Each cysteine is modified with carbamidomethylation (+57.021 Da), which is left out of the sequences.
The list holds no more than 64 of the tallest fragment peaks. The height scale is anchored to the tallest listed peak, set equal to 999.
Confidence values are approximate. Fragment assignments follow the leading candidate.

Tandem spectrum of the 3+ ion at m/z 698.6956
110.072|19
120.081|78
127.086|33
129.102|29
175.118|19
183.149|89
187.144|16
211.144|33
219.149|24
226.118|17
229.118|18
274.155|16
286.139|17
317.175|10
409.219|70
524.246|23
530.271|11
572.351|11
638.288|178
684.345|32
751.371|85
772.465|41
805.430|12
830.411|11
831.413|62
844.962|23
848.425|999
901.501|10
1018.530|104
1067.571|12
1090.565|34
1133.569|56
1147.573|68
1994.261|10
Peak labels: 175.118 -> y1, 409.219 -> y3, 524.246 -> y4, 638.288 -> y5, 751.371 -> y6, 1018.530 -> y9, 1147.573 -> y10, 530.271 -> b4, 1133.569 -> b9, 830.411 -> y7-H2O, 226.118 -> b2-NH3, 684.345 -> b5-NH3, 831.413 -> b6-NH3, 183.149 -> int(LP-CO), 211.144 -> int(LP), 229.118 -> int(VE), 286.139 -> int(VEG), 120.081 -> immonium F
What it could be:
  NKTWK[+43.0058]FVEGLPINDFSR | fairly confident
Modifications: carbamylation on K5
Elemental formula: C96H144N26O27
Theoretical neutral mass: 2093.0694 Da
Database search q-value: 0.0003
Protein: Malate dehydrogenase, cytoplasmic (Mdh1, P14152)
Location: 294-310
Organism: Mus musculus
Neutral mass: 2093.065 Da
Stretches of unproven order: N1-W4, K5-V7, L10-P11, F15-S16

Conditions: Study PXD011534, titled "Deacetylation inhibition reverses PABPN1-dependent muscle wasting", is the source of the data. The analysed material came from Mus musculus. Recorded for this sample: genotype: PABPN1 knockdown (shRNA); extract: acetyl-lysine peptide enrichment. enzyme=trypsin. Spectra from Q Exactive.